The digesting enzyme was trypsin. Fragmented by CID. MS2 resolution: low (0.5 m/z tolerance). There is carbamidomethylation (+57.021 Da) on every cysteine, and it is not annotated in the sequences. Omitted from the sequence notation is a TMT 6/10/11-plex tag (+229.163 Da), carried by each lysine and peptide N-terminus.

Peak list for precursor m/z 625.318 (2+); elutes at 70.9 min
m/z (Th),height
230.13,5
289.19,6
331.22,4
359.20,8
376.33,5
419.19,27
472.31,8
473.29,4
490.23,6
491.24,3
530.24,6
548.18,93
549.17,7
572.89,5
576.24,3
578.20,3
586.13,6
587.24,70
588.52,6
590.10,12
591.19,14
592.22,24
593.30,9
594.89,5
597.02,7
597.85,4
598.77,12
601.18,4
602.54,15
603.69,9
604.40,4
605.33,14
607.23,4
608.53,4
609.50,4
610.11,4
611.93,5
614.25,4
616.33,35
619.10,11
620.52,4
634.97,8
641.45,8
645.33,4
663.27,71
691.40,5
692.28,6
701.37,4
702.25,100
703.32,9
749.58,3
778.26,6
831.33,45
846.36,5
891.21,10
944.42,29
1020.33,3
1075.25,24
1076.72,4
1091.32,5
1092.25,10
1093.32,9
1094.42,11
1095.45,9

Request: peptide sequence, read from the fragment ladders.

The precursor appears at m/z 625.318 with charge 2+; its neutral mass is 1248.621 Da.

y series, C-terminal residue first, counted from water plus a proton (19.018):
y ion 419.19: +400.17 = an unassigned stretch
y ion 548.18: +128.99 = E
y ion 663.27: +115.09 = D
y ion 778.26: +114.99 = D
y ion 891.21: +112.95 = L/I
Step from the final y ion to the whole peptide (MH+): 358.42 = E with the terminal +229.16

b-ion series, N-terminus onward, starting at 1.007 (a proton):
b1 359.20: +358.19 = E with the terminal +229.16
b2 472.31: +113.11 = L/I
b3 587.24: +114.93 = D
b4 702.25: +115.01 = D
b5 831.33: +129.08 = E
b6 944.42: +113.09 = L/I
How far from the last b ion to MH+ minus water? 287.20 = maybe M + R, or T + W; order not shown

These singly charged ions give only part of the sequence: ELDDEL[287.20 Da]. L stands for leucine or isoleucine, which have the same mass.

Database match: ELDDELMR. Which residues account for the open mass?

287.20 = MR (calculated 287.142)
The peptide's calculated mass is 1248.622 Da.

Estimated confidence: 0.99
Labelled peaks:
| m/z | ion |
|---|---|
| 331.22 | a1 |
| 359.20 | b1 |
| 419.19 | y3 |
| 472.31 | b2 |
| 530.24 | y4-18 |
| 548.18 | y4 |
| 549.17 | y4 13C |
| 587.24 | b3 |
| 616.33 | prec-18(2+) |
| 663.27 | y5 |
| 702.25 | b4 |
| 703.32 | b4 13C |
| 778.26 | y6 |
| 831.33 | b5 |
| 891.21 | y7 |
| 944.42 | b6 |